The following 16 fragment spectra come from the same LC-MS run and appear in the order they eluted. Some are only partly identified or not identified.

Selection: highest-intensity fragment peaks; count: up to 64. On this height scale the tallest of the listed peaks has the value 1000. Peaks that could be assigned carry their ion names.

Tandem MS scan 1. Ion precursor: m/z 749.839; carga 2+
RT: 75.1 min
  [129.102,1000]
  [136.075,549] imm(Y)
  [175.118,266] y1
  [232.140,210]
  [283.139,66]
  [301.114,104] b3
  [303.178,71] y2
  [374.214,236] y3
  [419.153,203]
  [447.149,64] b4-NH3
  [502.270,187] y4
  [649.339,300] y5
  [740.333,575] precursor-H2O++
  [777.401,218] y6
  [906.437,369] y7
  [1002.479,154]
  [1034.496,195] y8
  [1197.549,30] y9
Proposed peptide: QGDYQEQFQAQR with an M+1 precursor
Confidence: 99%
Lower-ranked matches: none
Modified residues: none; Chemical formula: C63H92N20O23; Observed mass: 1497.663 Da (M+1 peak); Order taken from the database: Q1-D3

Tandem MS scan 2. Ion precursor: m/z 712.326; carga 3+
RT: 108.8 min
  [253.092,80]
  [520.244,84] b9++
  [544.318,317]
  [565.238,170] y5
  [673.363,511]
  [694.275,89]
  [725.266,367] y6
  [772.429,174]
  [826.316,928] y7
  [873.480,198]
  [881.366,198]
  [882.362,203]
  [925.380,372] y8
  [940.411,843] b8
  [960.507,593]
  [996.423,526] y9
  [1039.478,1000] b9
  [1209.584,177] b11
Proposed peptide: ADIHPNYEVVAVTC(+57.02)SC(+57.02)GNK with an M+1 precursor
Confidence: 45%
Lower-ranked matches: EGIHPNYEVVAVTC(+57.02)SC(+57.02)GNK with an M+1 precursor (45%)
Another sequence also explains some of the peaks.
Observed mass: 2133.956 Da (M+1 peak)

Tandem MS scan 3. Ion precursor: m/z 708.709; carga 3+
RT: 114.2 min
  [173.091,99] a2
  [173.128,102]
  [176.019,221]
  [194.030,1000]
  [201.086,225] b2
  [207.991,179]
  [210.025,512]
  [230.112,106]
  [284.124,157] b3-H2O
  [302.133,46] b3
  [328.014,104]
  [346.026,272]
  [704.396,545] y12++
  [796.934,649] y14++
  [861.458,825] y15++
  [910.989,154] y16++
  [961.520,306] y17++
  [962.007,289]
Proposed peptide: AETVEGQPILRPLPSAQC(+57.02)R with an M+2 precursor
Confidence: 90%
Lower-ranked matches: none
Modified residues: carbamidomethylation on C18; Chemical formula: C90H152N28O29S; Observed mass: 2123.105 Da (M+2 peak); Order taken from the database: A1-E2, G6-Q7, P8-R19

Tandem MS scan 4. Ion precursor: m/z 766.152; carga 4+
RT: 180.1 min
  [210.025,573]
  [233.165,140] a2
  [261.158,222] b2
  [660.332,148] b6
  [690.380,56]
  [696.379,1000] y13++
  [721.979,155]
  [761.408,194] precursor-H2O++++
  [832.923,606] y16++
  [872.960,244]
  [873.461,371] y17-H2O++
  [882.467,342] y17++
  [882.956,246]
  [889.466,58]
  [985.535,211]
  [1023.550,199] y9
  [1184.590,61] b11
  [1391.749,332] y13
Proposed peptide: LFVN(+0.98)GQPVAEQLVGSEPGTLGSAQLYKEK with an M+1 precursor
Confidence: 85%
Lower-ranked matches: none
Modified residues: deamidation on N4; Chemical formula: C137H218N34O45; Observed mass: 3060.579 Da (M+1 peak); Order taken from the database: L1-F2, V3-Q6, P7-Q11, G14-E16, P17-L20, G21-K29

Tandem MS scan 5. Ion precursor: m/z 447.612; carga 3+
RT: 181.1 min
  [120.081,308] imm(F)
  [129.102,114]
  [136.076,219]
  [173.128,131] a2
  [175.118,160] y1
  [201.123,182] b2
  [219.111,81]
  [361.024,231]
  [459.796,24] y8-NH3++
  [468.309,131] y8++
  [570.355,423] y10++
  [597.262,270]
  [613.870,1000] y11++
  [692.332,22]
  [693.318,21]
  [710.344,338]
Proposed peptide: ISGFPIRLPALR with an M+1 precursor
Confidence: 90%
Lower-ranked matches: none
Modified residues: none; Chemical formula: C63H106N18O14; Observed mass: 1339.814 Da (M+1 peak); Order taken from the database: G3-F4, P5-L11

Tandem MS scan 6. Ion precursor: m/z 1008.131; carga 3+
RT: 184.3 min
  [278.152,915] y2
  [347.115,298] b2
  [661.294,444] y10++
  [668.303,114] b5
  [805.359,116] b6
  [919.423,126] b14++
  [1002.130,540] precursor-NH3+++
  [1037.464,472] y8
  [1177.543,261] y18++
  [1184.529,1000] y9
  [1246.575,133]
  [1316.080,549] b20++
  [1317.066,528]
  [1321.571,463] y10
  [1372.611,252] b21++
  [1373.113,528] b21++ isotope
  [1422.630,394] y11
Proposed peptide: WC(+57.02)LAHHKENFLYTHFDEIC(+57.02)EIMK with an M+1 precursor
Confidence: 55%
Lower-ranked matches: WC(+57.02)LAHHKENFLYTHFEDIC(+57.02)EIMK with an M+1 precursor (35%)
Another sequence also explains some of the peaks.
Observed mass: 3021.371 Da (M+1 peak)

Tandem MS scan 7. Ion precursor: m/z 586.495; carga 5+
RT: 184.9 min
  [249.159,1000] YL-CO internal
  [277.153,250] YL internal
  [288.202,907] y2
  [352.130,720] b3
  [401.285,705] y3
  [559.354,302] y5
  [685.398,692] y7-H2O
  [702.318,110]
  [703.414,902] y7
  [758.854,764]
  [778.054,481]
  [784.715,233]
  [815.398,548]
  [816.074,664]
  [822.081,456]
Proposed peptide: GMYLLEEDTREAAHHVQLMGSGTILR with an M+1 precursor
Confidence: 60%
Lower-ranked matches: none
Observed mass: 2927.439 Da (M+1 peak)

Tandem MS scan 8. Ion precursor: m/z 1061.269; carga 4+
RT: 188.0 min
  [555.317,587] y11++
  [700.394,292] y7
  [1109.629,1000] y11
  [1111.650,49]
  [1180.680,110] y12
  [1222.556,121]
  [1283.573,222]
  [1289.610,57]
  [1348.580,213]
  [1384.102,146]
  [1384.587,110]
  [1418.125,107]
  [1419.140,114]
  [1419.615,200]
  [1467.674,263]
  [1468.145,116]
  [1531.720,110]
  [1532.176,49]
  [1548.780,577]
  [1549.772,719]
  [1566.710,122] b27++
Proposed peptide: ALAQFMINLHTGEHGYEEHYTPYMVQAPALQGTGQLPK with an M+1 precursor
Confidence: 50%
Lower-ranked matches: ALAQFMIN(+0.98)LHTGEHGYEEHYTPYMVQAPALQGTGQLPK (5%)
Either deamidation, or the instrument picked a heavier isotope.
Observed mass: 4241.047 Da (M+1 peak)

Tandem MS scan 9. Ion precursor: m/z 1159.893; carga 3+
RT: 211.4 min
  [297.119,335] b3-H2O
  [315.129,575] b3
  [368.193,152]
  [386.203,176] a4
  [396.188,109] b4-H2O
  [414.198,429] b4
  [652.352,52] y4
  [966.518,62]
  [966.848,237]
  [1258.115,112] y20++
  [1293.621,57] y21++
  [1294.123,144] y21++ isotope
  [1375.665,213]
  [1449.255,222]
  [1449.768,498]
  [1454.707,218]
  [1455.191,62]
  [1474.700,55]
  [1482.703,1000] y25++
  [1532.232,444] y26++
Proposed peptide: EANVVGGTYAFTDNLSTSLYYSKVEDYWRK with an M+1 precursor
Confidence: 60%
Lower-ranked matches: none
Observed mass: 3476.657 Da (M+1 peak)

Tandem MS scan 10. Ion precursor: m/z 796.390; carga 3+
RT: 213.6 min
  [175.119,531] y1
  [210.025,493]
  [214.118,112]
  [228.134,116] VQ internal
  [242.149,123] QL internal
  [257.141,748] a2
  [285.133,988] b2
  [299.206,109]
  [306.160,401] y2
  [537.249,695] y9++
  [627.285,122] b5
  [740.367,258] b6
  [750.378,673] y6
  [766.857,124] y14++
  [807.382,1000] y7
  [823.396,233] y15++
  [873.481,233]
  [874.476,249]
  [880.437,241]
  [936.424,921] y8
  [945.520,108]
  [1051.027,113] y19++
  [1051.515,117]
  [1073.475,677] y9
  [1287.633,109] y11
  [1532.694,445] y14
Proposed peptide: HFDVQLIGGMTLHEGMIAEMR with an M+2 precursor
Confidence: 99%
Lower-ranked matches: none
Modified residues: none; Chemical formula: C103H165N29O30S3; Observed mass: 2386.148 Da (M+2 peak); Order taken from the database: H1-F2, D3-Q5, G8-M10, T11-L12, M16-E19

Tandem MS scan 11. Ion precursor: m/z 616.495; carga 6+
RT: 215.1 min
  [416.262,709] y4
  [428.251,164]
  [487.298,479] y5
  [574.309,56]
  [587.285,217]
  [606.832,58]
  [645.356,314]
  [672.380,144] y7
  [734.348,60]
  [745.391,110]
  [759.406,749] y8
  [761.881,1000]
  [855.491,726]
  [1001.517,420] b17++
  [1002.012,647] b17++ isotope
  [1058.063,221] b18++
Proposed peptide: MVVRQPLELTESVEKFDIYVTVSGGGVSGQAGAIR with an M+1 precursor
Confidence: 60%
Lower-ranked matches: none
Observed mass: 3692.926 Da (M+1 peak)

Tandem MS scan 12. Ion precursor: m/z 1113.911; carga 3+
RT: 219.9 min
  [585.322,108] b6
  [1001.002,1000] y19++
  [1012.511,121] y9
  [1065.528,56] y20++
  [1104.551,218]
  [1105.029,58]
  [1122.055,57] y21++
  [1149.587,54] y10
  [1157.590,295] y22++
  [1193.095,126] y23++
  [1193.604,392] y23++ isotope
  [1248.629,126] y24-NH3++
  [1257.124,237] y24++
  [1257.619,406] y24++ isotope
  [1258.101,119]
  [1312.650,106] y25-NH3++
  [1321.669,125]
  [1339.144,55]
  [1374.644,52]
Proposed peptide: LASLEALQQAALEPGAGAAQWLHGQGLEQQPR with an M+1 precursor
Confidence: 75%
Lower-ranked matches: LASLEALQQAALEPGAGAAHWLQGQGLEQQPR with an M+1 precursor (10%)
Another sequence also explains some of the peaks.
Observed mass: 3338.711 Da (M+1 peak)

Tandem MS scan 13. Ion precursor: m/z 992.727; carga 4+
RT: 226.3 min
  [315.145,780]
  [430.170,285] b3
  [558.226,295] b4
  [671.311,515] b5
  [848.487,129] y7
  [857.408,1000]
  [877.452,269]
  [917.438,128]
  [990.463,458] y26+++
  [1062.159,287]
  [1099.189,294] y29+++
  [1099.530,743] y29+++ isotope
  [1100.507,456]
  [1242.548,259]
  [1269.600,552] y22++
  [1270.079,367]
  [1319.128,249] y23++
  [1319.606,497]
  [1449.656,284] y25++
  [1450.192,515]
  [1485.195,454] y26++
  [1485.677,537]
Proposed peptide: DQWQILNVANFVC(+57.02)EPERDGTNSDGC(+57.02)VIINFAQKK with an M+2 precursor
Confidence: 40%
Lower-ranked matches: DQWQILNVANFVC(+57.02)EPERDGTN(+0.98)SDGC(+57.02)VIINFAQKK with an M+1 precursor (10%)
Either deamidation, or the instrument picked a heavier isotope.
Observed mass: 3966.879 Da (M+2 peak)

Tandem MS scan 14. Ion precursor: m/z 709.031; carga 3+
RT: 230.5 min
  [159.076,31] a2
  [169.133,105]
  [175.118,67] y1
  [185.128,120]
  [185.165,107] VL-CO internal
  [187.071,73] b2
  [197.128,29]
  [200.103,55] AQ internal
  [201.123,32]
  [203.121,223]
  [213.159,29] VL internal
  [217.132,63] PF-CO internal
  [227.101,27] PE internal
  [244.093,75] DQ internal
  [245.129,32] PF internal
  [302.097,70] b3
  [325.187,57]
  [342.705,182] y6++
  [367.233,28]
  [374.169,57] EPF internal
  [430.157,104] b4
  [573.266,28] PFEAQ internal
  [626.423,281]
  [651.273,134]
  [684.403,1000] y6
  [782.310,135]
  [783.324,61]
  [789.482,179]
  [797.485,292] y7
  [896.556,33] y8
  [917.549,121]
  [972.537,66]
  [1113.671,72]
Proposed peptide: DADQPEPFEAQVLPELLGR with an M+1 precursor
Confidence: 90%
Lower-ranked matches: none
Modified residues: none; Chemical formula: C94H146N24O32; Observed mass: 2124.071 Da (M+1 peak); Order taken from the database: D1-A2, P5-Q11, P14-G18

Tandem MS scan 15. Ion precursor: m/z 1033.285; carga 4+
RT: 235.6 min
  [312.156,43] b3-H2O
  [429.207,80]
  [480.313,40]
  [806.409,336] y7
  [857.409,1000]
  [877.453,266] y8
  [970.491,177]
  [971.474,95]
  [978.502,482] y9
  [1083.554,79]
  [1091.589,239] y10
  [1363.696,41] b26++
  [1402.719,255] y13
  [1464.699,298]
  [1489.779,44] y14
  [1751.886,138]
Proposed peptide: SELITYHAEDGIATLTLNNGKVNAISPDVITAFNAALDR with an M+2 precursor
Confidence: 40%
Lower-ranked matches: SELITYHAEDGIATLTLNN(+0.98)GKVNAISPDVITAFNAALDR with an M+1 precursor (10%)
Either deamidation, or the instrument picked a heavier isotope.
Observed mass: 4129.111 Da (M+2 peak)

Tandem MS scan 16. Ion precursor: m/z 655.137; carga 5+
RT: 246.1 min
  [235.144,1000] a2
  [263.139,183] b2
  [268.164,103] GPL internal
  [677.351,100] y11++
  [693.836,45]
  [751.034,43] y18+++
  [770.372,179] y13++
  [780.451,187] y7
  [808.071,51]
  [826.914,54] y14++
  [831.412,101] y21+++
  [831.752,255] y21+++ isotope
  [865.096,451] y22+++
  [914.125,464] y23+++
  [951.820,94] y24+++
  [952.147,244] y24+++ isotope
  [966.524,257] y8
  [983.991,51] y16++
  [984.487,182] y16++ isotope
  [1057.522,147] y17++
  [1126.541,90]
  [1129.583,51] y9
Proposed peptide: VYGPLFTAGLHFWQLGESHYWGHNAIIR with an M+2 precursor
Confidence: 98%
Lower-ranked matches: none
Modified residues: none; Chemical formula: C157H217N41O37; Observed mass: 3270.649 Da (M+2 peak); Order taken from the database: V1-Y2, G3-P4, A8-L10, W13-Q14, G16-E17, S18-H19, G22-R28

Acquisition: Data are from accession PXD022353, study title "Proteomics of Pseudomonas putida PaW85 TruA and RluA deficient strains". The biological source of the sample is Pseudomonas putida KT2440. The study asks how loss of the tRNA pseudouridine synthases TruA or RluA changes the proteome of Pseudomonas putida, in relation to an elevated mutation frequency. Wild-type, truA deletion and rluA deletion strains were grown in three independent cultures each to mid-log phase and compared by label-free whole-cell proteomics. The sample: strain: PaW85 (KT2440 isogenic); material: whole cells; genotype: rluA deletion; medium: M9 glucose + casamino acids; time: mid-log phase. The protease used was trypsin. What were the spectra measured on? LTQ Orbitrap XL.